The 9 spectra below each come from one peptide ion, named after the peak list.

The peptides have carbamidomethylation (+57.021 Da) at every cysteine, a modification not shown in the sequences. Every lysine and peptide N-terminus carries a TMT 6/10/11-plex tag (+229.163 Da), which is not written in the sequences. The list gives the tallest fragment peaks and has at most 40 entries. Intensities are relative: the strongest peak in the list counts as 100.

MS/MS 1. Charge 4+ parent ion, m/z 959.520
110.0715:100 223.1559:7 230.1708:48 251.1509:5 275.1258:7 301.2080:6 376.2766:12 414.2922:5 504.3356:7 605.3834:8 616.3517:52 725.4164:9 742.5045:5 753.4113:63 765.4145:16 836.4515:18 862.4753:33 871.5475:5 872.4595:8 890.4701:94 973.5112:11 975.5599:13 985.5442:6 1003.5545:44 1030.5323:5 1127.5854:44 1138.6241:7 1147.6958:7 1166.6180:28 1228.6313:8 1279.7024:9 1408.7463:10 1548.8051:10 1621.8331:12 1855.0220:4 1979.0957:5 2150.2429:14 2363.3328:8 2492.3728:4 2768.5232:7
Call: ALSDHHIYLEGTLLKPNM[Oxidation]VTPGHACTQK
ID confidence: confident, 99%
Intensity explained: 97%
Species: Homo sapiens
Labelled peaks: immonium H at 110.0715; b6 at 890.4701; b5 at 753.4113; b4 at 616.3517; tag ion at 230.1708; b7 at 1003.5545; y8 at 1127.5854; a6 at 862.4753; b8 at 1166.6180; y5 at 836.4515; y4 at 765.4145; b15 at 2150.2429; a7 at 975.5599; y13-CH4SO at 1621.8331; y1 at 376.2766; y6 at 973.5112; b10 at 1408.7463; b12-H2O at 1548.8051; b9 at 1279.7024; a5 at 725.4164; y3 at 605.3834; b6-H2O at 872.4595; y9 at 1228.6313; y18-CH4SO at 2363.3328; int HH at 275.1258; int HI-CO at 223.1559; y2 at 504.3356; y21-CH4SO at 2768.5232; a8 at 1138.6241; b1 at 301.2080; b7-H2O at 985.5442; y7 at 1030.5323; int HI at 251.1509; y14-CH4SO at 1979.0957; b2 at 414.2922; y19-CH4SO at 2492.3728

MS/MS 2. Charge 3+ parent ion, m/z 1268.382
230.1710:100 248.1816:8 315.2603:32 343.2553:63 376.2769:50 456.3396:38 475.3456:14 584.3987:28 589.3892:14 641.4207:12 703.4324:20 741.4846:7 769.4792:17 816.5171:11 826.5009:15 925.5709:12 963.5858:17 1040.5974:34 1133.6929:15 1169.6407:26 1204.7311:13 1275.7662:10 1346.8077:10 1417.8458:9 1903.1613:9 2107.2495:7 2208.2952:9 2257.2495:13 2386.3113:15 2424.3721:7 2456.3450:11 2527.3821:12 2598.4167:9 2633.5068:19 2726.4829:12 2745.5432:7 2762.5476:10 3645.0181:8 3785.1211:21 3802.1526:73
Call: IIQGQGVDEPLSETGFKQAAAAGIFLNNVK
ID confidence: confident, 99%
Intensity explained: 76%
Species: Homo sapiens
Labelled peaks: tag ion at 230.1710; b1 at 343.2553; y1 at 376.2769; b2 at 456.3396; b8 at 1040.5974; a1 at 315.2603; b3 at 584.3987; b9 at 1169.6407; y4 at 703.4324; b5 at 769.4792; y6 at 963.5858; b18 at 2386.3113; b6 at 826.5009; y8 at 1133.6929; y2 at 475.3456; y3 at 589.3892; y9 at 1204.7311; b4 at 641.4207; b7 at 925.5709; y5 at 816.5171; y10 at 1275.7662; y11 at 1346.8077; y17 at 2208.2952; y14 at 1903.1613; y12 at 1417.8458; y16 at 2107.2495; y19 at 2424.3721; y22-H2O at 2745.5432; a5 at 741.4846

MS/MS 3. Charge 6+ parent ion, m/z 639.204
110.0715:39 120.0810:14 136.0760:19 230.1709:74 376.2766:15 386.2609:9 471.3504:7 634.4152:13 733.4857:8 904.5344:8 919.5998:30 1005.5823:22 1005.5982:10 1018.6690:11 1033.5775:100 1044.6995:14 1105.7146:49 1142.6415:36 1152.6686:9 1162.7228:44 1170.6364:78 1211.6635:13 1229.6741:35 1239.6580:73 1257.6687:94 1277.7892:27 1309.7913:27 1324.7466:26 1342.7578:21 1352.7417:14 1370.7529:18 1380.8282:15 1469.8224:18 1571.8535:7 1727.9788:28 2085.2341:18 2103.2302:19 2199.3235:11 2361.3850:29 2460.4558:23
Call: MEKGEHSIVYLKPSYAFGSVGKEK
ID confidence: confident, 99%
Intensity explained: 84%
Species: Homo sapiens
Labelled peaks: b5 at 1033.5775; b7 at 1257.6687; b6 at 1170.6364; tag ion at 230.1709; b7-H2O at 1239.6580; y7 at 1162.7228; immonium H at 110.0715; a6 at 1142.6415; a7 at 1229.6741; y4 at 919.5998; y15 at 2361.3850; y12 at 1727.9788; y8 at 1309.7913; y16 at 2460.4558; a5 at 1005.5823; a8 at 1342.7578; immonium Y at 136.0760; b12 at 2103.2302; y13 at 2085.2341; b8 at 1370.7529; b9 at 1469.8224; y1 at 376.2766; y9 at 1380.8282; b8-H2O at 1352.7417; immonium F at 120.0810; int YLK at 634.4152; y5 at 1018.6690; int VYLK at 733.4857; b4 at 904.5344; int LK at 471.3504

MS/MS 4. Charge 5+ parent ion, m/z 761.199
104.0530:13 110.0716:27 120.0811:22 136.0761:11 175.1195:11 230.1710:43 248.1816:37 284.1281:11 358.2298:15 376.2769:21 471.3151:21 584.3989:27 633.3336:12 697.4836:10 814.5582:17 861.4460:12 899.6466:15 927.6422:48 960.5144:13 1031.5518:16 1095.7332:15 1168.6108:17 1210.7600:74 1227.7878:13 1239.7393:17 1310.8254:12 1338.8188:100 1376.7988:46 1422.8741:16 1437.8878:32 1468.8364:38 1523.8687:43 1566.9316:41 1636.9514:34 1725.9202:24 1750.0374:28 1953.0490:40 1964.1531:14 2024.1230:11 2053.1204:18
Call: KLNIPADQVELSMGMSADFQHAVEVGSTNVR
ID confidence: probable, 90%
Intensity explained: 52%
Species: Homo sapiens
Labelled peaks: b8 at 1338.8188; b7 at 1210.7600; b4 at 927.6422; tag ion at 230.1710; b10 at 1566.9316; b9 at 1437.8878; immonium H at 110.0716; immonium F at 120.0811; b3 at 814.5582; y11 at 1168.6108; y10 at 1031.5518; b6 at 1095.7332; a4 at 899.6466; immonium M at 104.0530; y9 at 960.5144; y8 at 861.4460; a8 at 1310.8254; y6 at 633.3336; y1 at 175.1195

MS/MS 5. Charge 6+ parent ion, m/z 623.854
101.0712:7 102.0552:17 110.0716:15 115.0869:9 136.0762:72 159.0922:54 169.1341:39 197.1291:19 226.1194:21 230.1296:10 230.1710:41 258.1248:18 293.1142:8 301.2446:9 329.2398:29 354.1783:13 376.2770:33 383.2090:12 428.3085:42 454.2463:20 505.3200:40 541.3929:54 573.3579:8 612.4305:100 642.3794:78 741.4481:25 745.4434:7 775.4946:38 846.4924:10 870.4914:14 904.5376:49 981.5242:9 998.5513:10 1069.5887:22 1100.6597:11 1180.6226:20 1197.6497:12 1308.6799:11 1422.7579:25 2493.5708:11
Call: VVLAYEPVWAIGTGKTATPQQAQEVHEK
ID confidence: confident, 99%
Intensity explained: 96%
Species: Homo sapiens
Labelled peaks: b4 at 612.4305; y3 at 642.3794; immonium Y at 136.0762; immonium W at 159.0922; b3 at 541.3929; b6 at 904.5376; b2 at 428.3085; tag ion at 230.1710; y2 at 505.3200; int PV-CO at 169.1341; b5 at 775.4946; y1 at 376.2770; b1 at 329.2398; y10 at 1422.7579; y4 at 741.4481; y7 at 1069.5887; int PQ at 226.1194; int PVWA at 454.2463; y8-NH3 at 1180.6226; int PV at 197.1291; int WA at 258.1248; immonium E at 102.0552; immonium H at 110.0716; y5 at 870.4914; int PQQ at 354.1783; int PVW at 383.2090; y8 at 1197.6497; y9-NH3 at 1308.6799; b8 at 1100.6597; y6 at 998.5513; int WA-CO at 230.1296; a1 at 301.2446; y6-NH3 at 981.5242; int GTGK at 573.3579; int YE at 293.1142; immonium Q at 101.0712

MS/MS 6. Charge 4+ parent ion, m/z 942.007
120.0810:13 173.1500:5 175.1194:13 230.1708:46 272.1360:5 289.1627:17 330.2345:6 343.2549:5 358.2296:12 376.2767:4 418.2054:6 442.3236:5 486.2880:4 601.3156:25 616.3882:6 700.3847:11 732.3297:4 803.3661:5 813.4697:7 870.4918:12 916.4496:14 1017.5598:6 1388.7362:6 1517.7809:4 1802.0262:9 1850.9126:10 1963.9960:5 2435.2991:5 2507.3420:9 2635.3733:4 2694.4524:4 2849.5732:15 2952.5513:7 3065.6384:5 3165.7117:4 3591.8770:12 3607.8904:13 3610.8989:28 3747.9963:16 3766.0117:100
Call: QQDVLGFLEANKIGFEEKDIAANEENR
ID confidence: confident, 99%
Intensity explained: 57%
Species: Homo sapiens
Labelled peaks: tag ion at 230.1708; b3 at 601.3156; y2 at 289.1627; b19 at 2849.5732; y8 at 916.4496; immonium F at 120.0810; y1 at 175.1194; b6 at 870.4918; b1 at 358.2296; b4 at 700.3847; y14 at 1850.9126; b12 at 1802.0262; y22 at 2952.5513; b5 at 813.4697; b7 at 1017.5598; a1 at 330.2345; y10 at 1388.7362; y3 at 418.2054; y15 at 1963.9960; y7 at 803.3661; y17 at 2435.2991; y23 at 3065.6384; y2-NH3 at 272.1360; b2 at 486.2880; y19 at 2635.3733; y11 at 1517.7809; y6 at 732.3297

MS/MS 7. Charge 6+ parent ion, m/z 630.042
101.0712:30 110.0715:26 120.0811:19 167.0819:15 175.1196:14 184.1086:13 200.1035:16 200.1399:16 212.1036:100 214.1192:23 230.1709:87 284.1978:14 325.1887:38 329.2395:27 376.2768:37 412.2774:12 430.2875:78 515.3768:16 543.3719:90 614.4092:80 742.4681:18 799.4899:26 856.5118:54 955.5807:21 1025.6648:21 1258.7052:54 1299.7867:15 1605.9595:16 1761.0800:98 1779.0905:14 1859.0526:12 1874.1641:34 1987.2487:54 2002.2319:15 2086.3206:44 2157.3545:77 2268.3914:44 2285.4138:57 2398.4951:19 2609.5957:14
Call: VTIAQGGVLPNIQAVLLPKKTES[Phospho]HHK
ID confidence: probable, 85%
Alternatives: VTIAQGGVLPNIQAVLLPKKT[Phospho]ESHHK [unlikely, 15%]
Intensity explained: 83%
Labelled peaks, taking the likeliest candidate: int PN at 212.1036; y9-H3PO4 at 1761.0800; b3 at 543.3719; tag ion at 230.1709; b4 at 614.4092; b2 at 430.2875; y13-H3PO4 at 2157.3545; y14-H3PO4 at 2285.4138; y11-H3PO4 at 1987.2487; b7 at 856.5118; y12-H3PO4 at 2086.3206; int LPN at 325.1887; y1 at 376.2768; y10-H3PO4 at 1874.1641; immonium Q at 101.0712; b1 at 329.2395; b6 at 799.4899; immonium H at 110.0715; int GGV at 214.1192; b8 at 955.5807; y15-H3PO4 at 2398.4951; b5 at 742.4681; int AQ at 200.1035; a3 at 515.3768; int AVL at 284.1978; y17-H3PO4 at 2609.5957; int PN-CO at 184.1086; y9 at 1859.0526; b2-H2O at 412.2774

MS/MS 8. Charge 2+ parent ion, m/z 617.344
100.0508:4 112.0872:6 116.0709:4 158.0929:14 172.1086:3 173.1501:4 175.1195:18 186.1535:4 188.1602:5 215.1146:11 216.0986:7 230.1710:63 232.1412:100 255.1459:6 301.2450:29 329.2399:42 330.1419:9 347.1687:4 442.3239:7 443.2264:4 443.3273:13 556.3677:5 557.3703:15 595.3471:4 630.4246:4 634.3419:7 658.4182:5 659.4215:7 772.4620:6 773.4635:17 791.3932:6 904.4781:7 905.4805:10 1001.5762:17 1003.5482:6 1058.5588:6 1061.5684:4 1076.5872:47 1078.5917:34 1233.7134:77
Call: FQELSQPR
ID confidence: probable, 90%
Intensity explained: 18%
Species: Homo sapiens
Labelled peaks: tag ion at 230.1710; y1 at 175.1195; y1-NH3 at 158.0929; b3 at 634.3419; immonium R-NH3 at 112.0872; y2-NH3 at 255.1459

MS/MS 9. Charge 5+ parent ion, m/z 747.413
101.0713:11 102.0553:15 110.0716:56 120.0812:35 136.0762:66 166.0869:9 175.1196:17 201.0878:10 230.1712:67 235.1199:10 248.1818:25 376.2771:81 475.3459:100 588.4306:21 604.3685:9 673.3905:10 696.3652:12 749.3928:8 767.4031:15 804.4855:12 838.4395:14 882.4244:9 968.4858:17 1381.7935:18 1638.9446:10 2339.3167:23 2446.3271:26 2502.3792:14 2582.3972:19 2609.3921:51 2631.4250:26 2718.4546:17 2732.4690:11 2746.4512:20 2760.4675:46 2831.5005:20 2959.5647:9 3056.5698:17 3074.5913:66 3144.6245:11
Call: LTSLNEEYTKNKTEYEEAQDAIVK
ID confidence: probable, 90%
Intensity explained: 58%
Species: Homo sapiens
Labelled peaks: y2 at 475.3459; y1 at 376.2771; tag ion at 230.1712; immonium Y at 136.0762; b20 at 3074.5913; b17 at 2760.4675; b16 at 2631.4250; b14 at 2339.3167; y3 at 588.4306; b18 at 2831.5005; b20-H2O at 3056.5698; immonium E at 102.0553; b15 at 2502.3792; a17 at 2732.4690; immonium Q at 101.0713; int EA at 201.0878; b19 at 2959.5647

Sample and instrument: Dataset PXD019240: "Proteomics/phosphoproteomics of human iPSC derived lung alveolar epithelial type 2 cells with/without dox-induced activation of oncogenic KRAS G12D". Sampled organism(s): Homo sapiens. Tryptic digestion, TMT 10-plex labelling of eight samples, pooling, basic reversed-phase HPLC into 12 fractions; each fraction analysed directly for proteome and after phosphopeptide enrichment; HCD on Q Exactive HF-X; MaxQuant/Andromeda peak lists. The peptides come from proteins digested with trypsin. Spectra from Q Exactive HF-X. Where isotope peaks gave a fragment's charge, it was converted to its singly charged m/z.